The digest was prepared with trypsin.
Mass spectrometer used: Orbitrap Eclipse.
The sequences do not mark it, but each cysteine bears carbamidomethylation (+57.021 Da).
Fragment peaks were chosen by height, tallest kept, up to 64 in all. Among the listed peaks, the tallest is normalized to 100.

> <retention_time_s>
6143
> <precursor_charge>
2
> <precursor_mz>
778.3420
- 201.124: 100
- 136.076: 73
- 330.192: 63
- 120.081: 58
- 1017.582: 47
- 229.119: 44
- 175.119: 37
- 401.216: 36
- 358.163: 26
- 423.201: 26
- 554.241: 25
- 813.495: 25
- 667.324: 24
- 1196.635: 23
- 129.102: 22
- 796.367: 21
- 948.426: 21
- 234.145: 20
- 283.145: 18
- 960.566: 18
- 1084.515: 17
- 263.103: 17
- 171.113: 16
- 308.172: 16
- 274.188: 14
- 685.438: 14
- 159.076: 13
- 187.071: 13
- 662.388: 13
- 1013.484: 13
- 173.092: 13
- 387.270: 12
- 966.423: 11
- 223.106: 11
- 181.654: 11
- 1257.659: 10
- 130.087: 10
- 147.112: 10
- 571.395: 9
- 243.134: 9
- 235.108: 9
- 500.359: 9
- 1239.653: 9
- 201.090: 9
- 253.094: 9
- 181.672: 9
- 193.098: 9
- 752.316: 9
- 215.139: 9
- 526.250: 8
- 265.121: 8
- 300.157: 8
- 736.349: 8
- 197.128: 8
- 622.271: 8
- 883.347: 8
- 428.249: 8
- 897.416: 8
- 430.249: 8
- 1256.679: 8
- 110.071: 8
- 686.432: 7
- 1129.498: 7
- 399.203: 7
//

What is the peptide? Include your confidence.
AVHDMLETSYFDAG
Probability correct: 99%

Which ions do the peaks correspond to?
| m/z | ion |
|---|---|
| 110.071 | imm H |
| 120.081 | imm F |
| 136.076 | imm Y |
| 171.113 | b2 |
| 308.172 | b3 |
| 423.201 | b4 |
| 554.241 | b5 |
| 667.324 | b6 |
| 796.367 | b7 |
| 897.416 | b8 |
| 1129.498 | b10-H2O |

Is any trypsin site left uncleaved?
Zero.

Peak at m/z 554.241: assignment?
At m/z 554.241 the ion is b5, which denotes the first 5 residues (AVHDM), charge 1+.

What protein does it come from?
Putative DNA-binding protein Rv0500A (Rv0500A, P9WKT7), residues 65 to 78.

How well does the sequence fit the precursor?
The calculated m/z equals 778.3403; accordingly, the error equals +2.2 ppm.